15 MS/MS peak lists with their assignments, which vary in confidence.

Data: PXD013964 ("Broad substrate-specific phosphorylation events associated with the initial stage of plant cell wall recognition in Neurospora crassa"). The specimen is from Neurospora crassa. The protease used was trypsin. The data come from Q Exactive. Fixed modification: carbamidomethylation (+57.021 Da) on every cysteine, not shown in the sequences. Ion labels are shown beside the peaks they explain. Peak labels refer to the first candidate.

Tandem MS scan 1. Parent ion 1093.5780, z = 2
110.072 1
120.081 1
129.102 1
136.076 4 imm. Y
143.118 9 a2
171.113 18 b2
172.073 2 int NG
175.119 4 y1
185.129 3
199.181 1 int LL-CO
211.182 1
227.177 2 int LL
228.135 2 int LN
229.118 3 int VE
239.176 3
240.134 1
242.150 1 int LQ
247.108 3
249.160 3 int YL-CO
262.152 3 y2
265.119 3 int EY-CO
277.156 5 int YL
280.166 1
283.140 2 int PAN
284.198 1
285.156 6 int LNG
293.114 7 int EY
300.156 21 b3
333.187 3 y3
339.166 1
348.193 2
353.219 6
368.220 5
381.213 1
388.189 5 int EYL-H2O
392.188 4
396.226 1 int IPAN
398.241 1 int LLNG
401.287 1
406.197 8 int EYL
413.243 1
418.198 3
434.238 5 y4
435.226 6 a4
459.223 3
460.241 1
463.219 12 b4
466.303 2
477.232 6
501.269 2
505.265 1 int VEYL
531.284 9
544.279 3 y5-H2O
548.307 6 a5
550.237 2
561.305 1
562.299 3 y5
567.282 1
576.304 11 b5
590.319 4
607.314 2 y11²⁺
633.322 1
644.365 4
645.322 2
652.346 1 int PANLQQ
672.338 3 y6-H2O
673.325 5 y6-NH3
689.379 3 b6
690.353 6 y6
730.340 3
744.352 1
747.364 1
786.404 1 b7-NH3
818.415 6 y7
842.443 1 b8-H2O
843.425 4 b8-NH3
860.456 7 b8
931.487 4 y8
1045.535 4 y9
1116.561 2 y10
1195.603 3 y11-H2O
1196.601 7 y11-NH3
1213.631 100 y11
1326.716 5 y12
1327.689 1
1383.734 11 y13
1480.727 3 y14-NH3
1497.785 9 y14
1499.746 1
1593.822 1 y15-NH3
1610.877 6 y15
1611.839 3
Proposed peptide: AVEYLLNGIPANLQQQTASR
How sure: 99%
Mods: none
Elemental formula: C95H156N28O31
Mass error: -3.5 ppm
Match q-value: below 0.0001
Residues the ladder does not order: A1-V2

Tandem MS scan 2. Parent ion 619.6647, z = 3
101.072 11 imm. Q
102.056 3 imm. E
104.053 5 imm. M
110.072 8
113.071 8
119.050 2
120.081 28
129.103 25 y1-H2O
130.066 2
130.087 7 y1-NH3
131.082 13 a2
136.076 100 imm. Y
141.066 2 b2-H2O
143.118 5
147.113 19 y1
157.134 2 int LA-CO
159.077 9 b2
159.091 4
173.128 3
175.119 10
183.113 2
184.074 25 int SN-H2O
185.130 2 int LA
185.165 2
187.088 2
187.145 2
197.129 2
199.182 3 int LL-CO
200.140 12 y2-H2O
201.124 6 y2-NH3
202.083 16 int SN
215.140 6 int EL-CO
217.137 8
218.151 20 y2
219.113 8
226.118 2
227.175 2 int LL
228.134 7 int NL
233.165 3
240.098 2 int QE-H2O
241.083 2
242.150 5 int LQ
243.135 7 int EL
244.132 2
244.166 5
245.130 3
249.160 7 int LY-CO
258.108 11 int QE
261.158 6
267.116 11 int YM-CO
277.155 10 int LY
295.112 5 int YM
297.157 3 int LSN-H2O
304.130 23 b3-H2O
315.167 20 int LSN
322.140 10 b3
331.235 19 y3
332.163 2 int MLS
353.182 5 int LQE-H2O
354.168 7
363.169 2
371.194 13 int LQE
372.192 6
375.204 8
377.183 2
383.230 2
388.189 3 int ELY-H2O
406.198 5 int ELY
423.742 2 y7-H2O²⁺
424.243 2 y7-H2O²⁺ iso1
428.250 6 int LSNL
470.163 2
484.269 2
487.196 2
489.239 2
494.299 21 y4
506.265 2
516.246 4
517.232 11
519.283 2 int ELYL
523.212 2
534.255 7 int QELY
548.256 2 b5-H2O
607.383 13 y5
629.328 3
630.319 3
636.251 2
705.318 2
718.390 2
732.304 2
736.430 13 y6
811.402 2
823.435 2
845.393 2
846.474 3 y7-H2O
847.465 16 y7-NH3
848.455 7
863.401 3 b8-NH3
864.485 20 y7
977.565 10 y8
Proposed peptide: GTYMLSNLLQELYLAK
How sure: 99%
Mods: none
Elemental formula: C85H137N19O25S
Mass error: -1.7 ppm
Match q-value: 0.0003
Residues the ladder does not order: G1-T2, M4-L8

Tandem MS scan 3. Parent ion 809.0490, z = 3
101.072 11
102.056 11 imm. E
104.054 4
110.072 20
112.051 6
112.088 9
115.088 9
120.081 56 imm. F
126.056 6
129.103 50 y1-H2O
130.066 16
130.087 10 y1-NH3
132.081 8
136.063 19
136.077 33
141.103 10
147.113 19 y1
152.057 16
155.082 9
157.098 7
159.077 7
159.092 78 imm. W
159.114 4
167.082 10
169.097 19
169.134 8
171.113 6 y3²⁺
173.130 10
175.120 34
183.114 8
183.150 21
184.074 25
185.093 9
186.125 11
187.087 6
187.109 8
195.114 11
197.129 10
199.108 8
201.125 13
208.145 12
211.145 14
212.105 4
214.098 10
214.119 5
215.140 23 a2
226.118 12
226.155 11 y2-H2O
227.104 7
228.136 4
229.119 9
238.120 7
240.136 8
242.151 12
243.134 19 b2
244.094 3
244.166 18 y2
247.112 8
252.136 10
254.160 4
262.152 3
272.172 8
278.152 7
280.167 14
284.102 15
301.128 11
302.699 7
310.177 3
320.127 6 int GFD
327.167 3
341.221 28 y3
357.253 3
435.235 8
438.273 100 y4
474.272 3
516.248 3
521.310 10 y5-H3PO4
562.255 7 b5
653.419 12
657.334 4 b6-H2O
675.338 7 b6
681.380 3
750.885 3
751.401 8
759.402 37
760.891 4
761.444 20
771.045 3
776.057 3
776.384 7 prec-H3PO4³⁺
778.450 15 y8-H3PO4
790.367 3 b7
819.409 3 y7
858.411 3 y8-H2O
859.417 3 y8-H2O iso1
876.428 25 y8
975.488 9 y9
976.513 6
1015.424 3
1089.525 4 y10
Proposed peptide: LEGFDIDSSSVWNVGSIT(+79.97)PPPK
How sure: 80%
Other possibilities: LEGFDIDSSSVWNVGS(+79.97)ITPPPK [15%]
The fragments leave the site open.

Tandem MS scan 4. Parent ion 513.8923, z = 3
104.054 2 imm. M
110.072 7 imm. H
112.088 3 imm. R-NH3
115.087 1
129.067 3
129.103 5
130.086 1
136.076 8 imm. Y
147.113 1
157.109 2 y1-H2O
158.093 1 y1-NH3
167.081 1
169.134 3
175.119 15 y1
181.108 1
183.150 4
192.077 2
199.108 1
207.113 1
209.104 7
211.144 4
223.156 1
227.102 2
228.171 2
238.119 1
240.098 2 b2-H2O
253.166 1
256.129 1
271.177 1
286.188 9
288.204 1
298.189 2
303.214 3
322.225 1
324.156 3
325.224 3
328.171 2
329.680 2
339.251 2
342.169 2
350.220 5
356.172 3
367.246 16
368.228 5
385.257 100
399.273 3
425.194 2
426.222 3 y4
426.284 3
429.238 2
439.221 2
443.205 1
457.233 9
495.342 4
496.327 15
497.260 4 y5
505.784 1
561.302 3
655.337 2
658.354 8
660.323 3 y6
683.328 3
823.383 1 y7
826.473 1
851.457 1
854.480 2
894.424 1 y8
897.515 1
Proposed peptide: EQMQEAYYAGHGR
How sure: 90%
Mods: none
Elemental formula: C65H94N20O22S
Mass error: -1.4 ppm
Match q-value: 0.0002
Residues the ladder does not order: E1-E5, G10-G12

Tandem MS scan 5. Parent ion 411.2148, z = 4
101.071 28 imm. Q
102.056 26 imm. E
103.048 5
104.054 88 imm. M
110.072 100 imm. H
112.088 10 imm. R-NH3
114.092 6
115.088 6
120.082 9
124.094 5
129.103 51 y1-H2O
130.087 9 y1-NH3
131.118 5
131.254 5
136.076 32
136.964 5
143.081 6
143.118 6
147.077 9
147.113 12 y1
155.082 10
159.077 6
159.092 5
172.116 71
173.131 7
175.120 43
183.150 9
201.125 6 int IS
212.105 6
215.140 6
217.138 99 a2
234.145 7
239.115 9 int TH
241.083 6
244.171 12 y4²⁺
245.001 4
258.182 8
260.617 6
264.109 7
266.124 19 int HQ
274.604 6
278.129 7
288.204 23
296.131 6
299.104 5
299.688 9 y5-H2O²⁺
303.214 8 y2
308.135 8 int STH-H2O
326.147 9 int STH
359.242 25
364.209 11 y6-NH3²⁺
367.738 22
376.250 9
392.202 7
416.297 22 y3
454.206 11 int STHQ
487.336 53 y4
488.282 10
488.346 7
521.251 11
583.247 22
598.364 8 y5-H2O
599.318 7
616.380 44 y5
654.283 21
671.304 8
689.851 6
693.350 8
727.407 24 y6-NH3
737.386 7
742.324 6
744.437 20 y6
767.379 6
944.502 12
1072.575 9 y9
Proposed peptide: MISTHQEAQEALRK
How sure: 99%
Mods: none
Elemental formula: C68H116N22O23S
Mass error: -0.2 ppm
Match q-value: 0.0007
Residues the ladder does not order: M1-H5, Q6-A8

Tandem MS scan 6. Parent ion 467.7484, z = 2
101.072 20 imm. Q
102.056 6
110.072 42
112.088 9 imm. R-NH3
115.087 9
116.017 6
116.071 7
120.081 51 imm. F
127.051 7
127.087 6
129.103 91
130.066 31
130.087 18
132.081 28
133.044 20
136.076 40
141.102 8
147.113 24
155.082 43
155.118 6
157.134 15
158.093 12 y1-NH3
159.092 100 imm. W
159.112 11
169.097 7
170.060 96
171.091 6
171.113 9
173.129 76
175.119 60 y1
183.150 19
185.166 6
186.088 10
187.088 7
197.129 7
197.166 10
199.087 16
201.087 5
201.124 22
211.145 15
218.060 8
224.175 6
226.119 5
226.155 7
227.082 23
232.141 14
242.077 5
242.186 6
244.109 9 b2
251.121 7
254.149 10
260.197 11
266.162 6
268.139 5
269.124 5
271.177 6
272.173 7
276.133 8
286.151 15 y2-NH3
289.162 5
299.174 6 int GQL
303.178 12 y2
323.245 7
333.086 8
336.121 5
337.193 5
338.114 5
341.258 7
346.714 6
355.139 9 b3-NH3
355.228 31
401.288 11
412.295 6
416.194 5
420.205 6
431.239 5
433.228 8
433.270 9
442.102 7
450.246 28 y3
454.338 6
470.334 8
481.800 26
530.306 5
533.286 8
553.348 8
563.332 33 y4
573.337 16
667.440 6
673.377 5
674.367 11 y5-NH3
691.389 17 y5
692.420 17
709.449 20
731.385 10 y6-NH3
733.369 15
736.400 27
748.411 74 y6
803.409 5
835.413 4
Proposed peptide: WGQLFQR
How sure: 99%
Mods: none
Elemental formula: C44H63N13O10
Mass error: +0.2 ppm
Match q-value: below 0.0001
Residues the ladder does not order: none

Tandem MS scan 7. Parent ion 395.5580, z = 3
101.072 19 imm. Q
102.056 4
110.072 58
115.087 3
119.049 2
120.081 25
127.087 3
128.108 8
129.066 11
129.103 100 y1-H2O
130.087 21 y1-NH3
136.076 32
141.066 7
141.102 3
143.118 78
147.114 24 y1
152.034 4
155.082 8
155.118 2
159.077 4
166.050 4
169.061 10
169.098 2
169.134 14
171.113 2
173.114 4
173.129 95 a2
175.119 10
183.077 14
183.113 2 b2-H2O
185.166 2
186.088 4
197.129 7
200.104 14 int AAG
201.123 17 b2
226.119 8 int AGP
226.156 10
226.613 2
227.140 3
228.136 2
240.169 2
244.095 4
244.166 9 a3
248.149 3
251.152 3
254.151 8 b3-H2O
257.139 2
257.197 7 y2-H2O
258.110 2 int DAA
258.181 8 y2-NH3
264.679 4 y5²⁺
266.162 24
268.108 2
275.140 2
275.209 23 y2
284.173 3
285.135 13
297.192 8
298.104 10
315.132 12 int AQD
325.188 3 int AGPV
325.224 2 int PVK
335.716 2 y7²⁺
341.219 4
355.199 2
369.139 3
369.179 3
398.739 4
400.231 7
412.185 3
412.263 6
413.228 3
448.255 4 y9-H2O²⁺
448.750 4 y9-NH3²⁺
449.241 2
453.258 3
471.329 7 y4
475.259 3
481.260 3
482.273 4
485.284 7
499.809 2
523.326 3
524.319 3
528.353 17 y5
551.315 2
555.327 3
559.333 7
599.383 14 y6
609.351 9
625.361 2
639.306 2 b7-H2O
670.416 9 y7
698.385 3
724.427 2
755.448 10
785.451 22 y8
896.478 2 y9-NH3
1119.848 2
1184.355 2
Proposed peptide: TVAQDAAGPVKK
How sure: 99%
Mods: none
Elemental formula: C51H89N15O17
Mass error: -3.3 ppm
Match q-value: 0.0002
Residues the ladder does not order: T1-V2, A3-Q4, P9-V10

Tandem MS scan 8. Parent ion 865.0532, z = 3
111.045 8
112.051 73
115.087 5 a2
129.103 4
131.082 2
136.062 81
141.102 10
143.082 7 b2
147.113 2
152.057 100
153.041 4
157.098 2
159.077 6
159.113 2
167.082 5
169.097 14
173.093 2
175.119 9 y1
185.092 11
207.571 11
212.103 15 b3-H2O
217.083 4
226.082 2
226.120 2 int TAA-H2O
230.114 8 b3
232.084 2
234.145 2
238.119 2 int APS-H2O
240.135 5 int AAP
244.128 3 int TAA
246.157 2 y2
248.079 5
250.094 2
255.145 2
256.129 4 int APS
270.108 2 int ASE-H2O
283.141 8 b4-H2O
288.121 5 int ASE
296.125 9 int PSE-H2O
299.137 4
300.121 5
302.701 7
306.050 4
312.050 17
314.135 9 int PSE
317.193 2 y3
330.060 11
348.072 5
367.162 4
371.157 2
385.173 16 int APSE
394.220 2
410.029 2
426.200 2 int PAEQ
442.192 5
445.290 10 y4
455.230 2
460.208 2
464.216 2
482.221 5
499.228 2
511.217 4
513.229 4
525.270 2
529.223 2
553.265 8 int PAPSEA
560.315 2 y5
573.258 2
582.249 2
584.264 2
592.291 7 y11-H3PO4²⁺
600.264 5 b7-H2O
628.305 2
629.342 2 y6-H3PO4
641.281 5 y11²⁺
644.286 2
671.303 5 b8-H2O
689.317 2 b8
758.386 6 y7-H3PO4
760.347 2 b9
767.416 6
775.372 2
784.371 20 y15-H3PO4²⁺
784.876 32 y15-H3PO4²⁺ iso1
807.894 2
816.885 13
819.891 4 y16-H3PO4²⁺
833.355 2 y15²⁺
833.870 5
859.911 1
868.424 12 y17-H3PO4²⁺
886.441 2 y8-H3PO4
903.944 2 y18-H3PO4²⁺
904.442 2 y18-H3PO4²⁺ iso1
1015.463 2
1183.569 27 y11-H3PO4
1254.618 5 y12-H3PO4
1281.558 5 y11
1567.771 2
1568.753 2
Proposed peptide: AASASETAAPAPSEAPAEQES(+79.97)DKAAR
How sure: 99%
Mods: phosphorylation on S21
Elemental formula: C102H166N31O46P
Mass error: +1.4 ppm
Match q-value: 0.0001
Residues the ladder does not order: A4-A8, P10-A11, P12-A15, P16-S21

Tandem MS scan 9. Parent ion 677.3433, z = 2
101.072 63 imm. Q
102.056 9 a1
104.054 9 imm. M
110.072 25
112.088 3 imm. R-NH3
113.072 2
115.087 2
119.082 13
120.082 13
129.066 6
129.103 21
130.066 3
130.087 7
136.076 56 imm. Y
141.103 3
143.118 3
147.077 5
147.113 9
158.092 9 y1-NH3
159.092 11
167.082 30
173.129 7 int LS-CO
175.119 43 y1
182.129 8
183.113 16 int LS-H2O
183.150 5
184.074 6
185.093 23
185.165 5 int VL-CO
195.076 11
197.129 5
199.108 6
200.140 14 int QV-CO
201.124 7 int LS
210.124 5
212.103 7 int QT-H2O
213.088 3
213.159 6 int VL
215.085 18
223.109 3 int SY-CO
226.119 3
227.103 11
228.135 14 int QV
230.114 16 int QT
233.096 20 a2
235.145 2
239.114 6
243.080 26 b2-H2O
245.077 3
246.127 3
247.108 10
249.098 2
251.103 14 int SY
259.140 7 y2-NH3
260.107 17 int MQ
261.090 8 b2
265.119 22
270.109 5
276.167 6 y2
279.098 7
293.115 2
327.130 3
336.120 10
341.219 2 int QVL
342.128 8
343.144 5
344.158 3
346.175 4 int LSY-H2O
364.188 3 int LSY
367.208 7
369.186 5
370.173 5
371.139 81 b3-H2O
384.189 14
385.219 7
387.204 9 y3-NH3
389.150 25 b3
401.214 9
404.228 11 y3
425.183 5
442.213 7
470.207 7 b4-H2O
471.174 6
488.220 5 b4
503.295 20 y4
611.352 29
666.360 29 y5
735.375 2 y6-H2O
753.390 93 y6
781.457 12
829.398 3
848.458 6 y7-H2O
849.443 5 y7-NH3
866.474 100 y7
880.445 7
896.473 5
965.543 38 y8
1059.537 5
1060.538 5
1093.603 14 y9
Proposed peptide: EMQVLSYVQTR
How sure: 99%
Mods: none
Elemental formula: C58H96N16O19S
Mass error: -2.8 ppm
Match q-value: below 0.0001
Residues the ladder does not order: E1-M2

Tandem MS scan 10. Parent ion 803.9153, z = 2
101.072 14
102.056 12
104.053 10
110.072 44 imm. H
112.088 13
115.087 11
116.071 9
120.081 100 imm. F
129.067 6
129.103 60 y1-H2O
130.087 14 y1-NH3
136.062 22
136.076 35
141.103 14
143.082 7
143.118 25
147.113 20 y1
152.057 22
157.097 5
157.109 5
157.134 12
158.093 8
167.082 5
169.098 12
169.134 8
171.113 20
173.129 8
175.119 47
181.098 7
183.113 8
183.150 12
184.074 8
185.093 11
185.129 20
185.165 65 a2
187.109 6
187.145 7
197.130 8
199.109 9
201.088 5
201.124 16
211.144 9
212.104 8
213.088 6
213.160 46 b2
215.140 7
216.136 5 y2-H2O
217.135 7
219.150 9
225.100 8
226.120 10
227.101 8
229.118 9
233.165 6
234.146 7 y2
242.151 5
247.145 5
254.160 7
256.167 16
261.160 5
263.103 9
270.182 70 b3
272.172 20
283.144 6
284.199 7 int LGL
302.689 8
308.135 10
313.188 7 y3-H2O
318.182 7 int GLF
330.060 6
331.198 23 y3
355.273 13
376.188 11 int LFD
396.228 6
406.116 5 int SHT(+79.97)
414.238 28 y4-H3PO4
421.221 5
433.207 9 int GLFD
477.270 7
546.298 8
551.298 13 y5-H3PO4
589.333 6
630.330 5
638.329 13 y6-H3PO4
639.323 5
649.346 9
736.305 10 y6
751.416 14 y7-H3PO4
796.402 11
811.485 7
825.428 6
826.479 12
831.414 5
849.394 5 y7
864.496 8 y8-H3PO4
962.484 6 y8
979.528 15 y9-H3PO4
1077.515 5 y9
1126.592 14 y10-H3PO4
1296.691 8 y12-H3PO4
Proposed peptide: VLGLFDLISHT(+79.97)PSK
How sure: 98%
Mods: phosphorylation on T11
Elemental formula: C71H116N17O23P
Mass error: -0.4 ppm
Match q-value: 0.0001
Residues the ladder does not order: V1-L2, L4-F5, S9-T11

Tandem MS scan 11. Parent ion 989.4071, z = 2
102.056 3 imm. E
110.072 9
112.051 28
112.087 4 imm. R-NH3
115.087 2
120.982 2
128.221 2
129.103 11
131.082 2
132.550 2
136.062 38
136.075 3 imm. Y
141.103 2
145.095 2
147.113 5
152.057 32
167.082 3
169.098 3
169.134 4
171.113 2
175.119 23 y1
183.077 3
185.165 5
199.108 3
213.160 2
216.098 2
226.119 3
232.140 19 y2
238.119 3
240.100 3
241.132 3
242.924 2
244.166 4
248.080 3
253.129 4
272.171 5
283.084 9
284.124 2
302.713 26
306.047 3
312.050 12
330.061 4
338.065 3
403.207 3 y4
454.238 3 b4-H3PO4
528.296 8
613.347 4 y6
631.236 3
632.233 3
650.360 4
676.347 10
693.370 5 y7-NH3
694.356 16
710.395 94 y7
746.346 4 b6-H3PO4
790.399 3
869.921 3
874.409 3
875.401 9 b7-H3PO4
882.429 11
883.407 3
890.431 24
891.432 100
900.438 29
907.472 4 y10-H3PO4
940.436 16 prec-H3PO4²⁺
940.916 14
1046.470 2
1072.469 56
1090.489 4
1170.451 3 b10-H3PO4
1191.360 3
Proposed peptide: S(+79.97)RVEYEEGGT(+79.97)PPLGNGR
How sure: 99%
Mods: phosphorylation on S1 and phosphorylation on T10
Elemental formula: C76H122N24O34P2
Mass error: -1.7 ppm
Residues the ladder does not order: S1-T10, P12-L13, G14-N15

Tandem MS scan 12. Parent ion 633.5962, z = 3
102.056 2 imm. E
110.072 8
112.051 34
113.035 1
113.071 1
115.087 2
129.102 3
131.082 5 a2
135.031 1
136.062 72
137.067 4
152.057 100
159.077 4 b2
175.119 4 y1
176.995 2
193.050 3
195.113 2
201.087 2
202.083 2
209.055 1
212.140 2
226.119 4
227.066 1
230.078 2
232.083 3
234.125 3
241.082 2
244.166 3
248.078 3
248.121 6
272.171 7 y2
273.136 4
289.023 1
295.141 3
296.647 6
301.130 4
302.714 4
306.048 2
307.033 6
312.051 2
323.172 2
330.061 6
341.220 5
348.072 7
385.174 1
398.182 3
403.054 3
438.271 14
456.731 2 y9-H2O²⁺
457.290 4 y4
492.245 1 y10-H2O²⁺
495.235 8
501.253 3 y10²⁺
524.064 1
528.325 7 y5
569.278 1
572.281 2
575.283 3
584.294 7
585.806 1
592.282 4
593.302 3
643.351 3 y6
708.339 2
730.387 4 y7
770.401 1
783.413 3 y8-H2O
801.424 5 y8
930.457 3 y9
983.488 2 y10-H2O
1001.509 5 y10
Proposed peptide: ASNDDES(+79.97)VAEASDAGKPR
How sure: 80%
Other possibilities: AS(+79.97)NDDESVAEASDAGKPR [10%]
The fragments leave the site open.

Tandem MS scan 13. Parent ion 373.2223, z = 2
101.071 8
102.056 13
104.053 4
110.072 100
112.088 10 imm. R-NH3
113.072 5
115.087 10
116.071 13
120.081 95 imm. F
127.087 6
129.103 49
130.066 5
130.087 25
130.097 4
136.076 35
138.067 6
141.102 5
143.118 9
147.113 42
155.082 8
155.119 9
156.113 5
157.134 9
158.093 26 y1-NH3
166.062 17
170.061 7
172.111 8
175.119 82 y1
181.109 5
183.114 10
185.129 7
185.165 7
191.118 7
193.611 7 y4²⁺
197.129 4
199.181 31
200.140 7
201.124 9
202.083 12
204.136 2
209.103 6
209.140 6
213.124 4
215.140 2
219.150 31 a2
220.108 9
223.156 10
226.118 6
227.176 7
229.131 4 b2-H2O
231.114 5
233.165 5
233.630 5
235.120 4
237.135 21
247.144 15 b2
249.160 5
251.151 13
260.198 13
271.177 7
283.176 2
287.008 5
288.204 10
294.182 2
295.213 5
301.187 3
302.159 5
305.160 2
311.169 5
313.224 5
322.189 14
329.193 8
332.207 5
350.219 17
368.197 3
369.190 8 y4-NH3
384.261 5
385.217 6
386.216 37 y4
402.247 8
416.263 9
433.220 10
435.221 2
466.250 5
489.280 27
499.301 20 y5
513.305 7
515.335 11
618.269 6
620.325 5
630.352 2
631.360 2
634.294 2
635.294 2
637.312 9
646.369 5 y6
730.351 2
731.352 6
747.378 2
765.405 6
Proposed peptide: VFLPGGR
How sure: 95%
Mods: none
Elemental formula: C35H56N10O8
Mass error: +2.4 ppm
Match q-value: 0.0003
Residues the ladder does not order: P4-G6

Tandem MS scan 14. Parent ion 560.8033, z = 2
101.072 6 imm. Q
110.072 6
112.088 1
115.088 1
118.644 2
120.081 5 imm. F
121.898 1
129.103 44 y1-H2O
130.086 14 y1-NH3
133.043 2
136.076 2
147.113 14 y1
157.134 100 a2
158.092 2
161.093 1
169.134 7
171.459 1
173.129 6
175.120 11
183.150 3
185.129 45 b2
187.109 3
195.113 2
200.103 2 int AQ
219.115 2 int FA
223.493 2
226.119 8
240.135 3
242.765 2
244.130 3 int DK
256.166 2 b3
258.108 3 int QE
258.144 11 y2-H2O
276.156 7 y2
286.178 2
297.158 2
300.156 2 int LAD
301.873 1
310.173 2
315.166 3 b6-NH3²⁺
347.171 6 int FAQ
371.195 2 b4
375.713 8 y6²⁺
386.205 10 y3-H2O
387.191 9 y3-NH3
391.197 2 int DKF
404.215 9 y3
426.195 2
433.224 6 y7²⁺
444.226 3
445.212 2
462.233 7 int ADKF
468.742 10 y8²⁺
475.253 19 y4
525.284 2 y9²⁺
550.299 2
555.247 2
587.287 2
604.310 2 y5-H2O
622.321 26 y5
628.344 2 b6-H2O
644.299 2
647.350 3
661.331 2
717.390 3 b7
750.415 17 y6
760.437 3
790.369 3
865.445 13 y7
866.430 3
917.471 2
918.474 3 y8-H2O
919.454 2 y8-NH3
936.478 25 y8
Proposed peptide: ALADKFAQEK
How sure: 99%
Mods: none
Elemental formula: C50H81N13O16
Mass error: -0.3 ppm
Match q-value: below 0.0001
Residues the ladder does not order: none

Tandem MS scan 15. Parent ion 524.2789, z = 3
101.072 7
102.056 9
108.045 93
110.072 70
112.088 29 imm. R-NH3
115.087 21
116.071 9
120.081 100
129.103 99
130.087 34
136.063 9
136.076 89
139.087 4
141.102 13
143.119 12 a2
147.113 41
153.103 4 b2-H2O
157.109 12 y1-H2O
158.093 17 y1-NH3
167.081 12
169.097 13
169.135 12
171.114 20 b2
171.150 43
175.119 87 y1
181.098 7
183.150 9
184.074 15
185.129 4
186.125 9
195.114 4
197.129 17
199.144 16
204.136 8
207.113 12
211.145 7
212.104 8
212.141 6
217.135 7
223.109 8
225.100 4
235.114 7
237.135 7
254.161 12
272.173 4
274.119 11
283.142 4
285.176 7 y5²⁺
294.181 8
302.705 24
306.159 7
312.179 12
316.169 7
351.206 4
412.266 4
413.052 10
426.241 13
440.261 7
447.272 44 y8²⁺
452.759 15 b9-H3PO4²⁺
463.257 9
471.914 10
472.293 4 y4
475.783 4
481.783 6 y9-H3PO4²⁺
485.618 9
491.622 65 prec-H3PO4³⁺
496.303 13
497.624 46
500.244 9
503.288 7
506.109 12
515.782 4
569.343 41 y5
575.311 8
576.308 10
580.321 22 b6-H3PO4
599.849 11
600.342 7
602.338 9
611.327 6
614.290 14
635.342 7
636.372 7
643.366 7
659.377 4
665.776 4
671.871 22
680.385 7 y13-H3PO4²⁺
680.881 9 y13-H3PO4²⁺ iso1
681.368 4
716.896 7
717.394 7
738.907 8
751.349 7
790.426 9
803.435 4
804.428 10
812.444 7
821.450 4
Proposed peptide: LGSPRS(+79.97)PARPPSLR
How sure: 95%
Mods: phosphorylation on S6
Elemental formula: C64H112N23O21P
Mass error: +0.5 ppm
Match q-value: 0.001
Residues the ladder does not order: L1-G2, S3-S6, P7-R9, P11-L13